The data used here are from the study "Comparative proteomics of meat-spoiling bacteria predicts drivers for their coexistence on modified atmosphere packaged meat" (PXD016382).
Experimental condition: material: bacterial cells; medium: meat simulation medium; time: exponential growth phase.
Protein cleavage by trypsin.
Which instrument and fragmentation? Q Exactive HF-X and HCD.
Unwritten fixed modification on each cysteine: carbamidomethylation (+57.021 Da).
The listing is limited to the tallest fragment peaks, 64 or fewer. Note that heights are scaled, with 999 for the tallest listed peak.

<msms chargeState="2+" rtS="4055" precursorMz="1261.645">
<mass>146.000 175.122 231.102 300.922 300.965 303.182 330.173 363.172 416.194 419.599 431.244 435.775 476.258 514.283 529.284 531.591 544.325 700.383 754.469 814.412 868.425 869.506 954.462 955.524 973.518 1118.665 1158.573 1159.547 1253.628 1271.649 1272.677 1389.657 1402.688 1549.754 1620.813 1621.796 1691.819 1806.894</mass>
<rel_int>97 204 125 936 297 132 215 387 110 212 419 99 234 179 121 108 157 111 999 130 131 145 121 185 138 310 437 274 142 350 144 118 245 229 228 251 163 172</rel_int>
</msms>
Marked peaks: 175.122 is y1, 303.182 is y2, 431.244 is y3, 544.325 is y4, 754.469 is y6, 869.506 is y7, 1158.573 is y9, 1271.649 is y10, 1402.688 is y11, 1549.754 is y12, 1620.813 is y13, 1691.819 is y14, 363.172 is b3, 476.258 is b4, 973.518 is b10, 1253.628 is y10-H2O, 529.284 is b5-H2O, 700.383 is b7-NH3, 814.412 is b8-NH3, 955.524 is b10-H2O
Ranking:
- TFNLAGLNAAFMICEDPLLQQR | 99%
Molecular formula: C111H176N30O33S2
Cleavages seen: 14 of 21
Measured neutral mass: 2521.275 Da
Stretches of unproven order: T1-N3, A5-N8, C14-E15, P17-L18